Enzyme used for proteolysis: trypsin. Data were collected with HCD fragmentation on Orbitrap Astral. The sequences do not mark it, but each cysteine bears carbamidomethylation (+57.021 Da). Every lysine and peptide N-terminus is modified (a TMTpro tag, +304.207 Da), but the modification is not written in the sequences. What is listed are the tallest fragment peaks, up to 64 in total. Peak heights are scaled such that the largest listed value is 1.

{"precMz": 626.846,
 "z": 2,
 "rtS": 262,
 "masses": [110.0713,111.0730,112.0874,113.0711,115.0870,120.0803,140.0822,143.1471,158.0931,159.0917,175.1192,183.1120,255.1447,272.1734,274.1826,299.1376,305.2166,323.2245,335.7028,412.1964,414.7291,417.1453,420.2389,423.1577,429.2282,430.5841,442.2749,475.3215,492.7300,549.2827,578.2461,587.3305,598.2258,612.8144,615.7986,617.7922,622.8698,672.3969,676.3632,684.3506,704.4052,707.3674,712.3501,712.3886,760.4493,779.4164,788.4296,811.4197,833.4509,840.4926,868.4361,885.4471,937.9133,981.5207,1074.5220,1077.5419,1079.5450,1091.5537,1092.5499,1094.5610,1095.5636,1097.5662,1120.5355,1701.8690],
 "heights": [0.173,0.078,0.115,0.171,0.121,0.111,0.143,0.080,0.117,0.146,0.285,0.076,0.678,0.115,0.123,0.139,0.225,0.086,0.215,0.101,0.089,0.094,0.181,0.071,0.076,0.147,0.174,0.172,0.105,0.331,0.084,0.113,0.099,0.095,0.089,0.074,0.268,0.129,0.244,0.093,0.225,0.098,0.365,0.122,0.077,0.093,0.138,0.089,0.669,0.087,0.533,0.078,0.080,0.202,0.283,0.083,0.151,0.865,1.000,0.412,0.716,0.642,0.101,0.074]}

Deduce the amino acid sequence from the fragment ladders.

The precursor sits at m/z 626.846 with charge 2+, so the neutral mass is 1251.677 Da.

y ions in order from the C-terminus, measured from water plus a proton (19.018):
y1 175.1192: +156.1014 = R
y2 272.1734: +97.0542 = P
y4 442.2749: +170.1015 = tentatively A + V, or G + L/I, order unknown
y6 704.4052: +262.1303 = tentatively V + Y, order unknown
y7 833.4509: +129.0457 = E
Subtracting the last y ion from MH+: 419.23 = D with the terminal +304.21

Reading from the N-terminal end, the b series starts at a proton (1.007):
b1 420.2389: +419.2316 = D with the terminal +304.21
b2 549.2827: +129.0438 = E
b3 712.3501: +163.0674 = Y
b4 811.4197: +99.0696 = V
b5 868.4361: +57.0164 = G
b6 981.5207: +113.0846 = L/I
Remainder from the last b ion to MH+ minus water: 253.15 = tentatively P + R, order unknown

The matching sequence is DEYVGLPR, which has a calculated mass of 1251.678 Da. Telling L from I takes more than these masses.

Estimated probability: 99%
Peak annotations: 175.12 (y1+ +R) | 272.17 (y2+ +P) | 442.27 (y4+ +GL) | 704.41 (y6+ +YV) | 833.45 (y7+ +E) | 420.24 (b1+ +D) | 549.28 (b2+ +E) | 712.35 (b3+ +Y) | 811.42 (b4+ +V) | 868.44 (b5+ +G) | 981.52 (b6+ +L) | 158.09 (y1-NH3+) | 255.14 (y2-NH3+) | 684.35 (a3+) | 112.09 (Imm-R-NH3) | 305.22 (cleaved tag)